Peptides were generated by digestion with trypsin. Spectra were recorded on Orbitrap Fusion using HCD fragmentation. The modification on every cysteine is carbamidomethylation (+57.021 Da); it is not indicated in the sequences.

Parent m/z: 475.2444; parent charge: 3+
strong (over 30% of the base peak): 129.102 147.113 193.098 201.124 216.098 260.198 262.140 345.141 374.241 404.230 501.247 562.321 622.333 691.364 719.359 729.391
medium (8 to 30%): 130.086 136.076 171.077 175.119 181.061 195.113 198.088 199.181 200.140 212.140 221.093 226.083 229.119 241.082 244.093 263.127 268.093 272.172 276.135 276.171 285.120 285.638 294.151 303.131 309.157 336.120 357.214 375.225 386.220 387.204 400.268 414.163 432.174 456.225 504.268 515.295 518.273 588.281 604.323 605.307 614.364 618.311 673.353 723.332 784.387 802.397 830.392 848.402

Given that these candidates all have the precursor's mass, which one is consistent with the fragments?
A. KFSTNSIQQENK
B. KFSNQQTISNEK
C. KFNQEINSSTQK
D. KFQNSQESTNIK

Best fit: D
Count the b and y ions that match: 2 for A, 4 for B, 3 for C and 9 for D.

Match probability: 0.99
Ions assigned: y1-H2O = 129.10; y1-NH3 = 130.09; y1 = 147.11; y2 = 260.20; b2 = 276.17; internal-STN-H2O = 285.12; b5-H2O++ = 294.15; internal-STN = 303.13; internal-SQE = 345.14; y3-NH3 = 357.21; y3 = 374.24; b3-H2O = 386.22; b3-NH3 = 387.20; b3 = 404.23; internal-SQES = 432.17; b4-NH3 = 501.25; b4 = 518.27; y5 = 562.32; b5-NH3 = 588.28; b5 = 605.31; y6-H2O = 673.35; y6 = 691.36; y7-NH3 = 802.40